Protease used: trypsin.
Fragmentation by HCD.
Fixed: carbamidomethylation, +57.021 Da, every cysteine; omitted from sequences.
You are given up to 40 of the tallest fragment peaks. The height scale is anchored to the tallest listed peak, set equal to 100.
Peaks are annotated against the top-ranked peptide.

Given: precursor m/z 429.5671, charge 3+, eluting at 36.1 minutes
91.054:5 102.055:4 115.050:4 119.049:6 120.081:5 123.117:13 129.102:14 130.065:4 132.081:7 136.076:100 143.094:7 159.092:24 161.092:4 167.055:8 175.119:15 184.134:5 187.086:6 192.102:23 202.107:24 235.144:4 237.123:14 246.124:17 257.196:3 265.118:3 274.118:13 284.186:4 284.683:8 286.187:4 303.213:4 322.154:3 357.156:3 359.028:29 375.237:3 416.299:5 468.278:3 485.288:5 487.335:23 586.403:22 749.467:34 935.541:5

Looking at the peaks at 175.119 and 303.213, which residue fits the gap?
The peaks are 128.094 apart, matching lysine (K) with residue mass 128.095.

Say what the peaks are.
175.119 is y1 +R; 303.213 is y2 +K; 416.299 is y3 +L; 487.335 is y4 +A; 586.403 is y5 +V; 749.467 is y6 +Y; 375.237 is y6++; 935.541 is y7 +W; 468.278 is y7++; 265.118 is b2 +YT; 286.187 is y2-NH3; 237.123 is a2; 246.124 is int(SW-CO); 274.118 is int(SW); 136.076 is imm. Y; 159.092 is imm. W

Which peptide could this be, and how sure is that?
YTSWYVALKR (firm)

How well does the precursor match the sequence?
That is an error of -1.9 ppm, since the calculated m/z is 429.5679.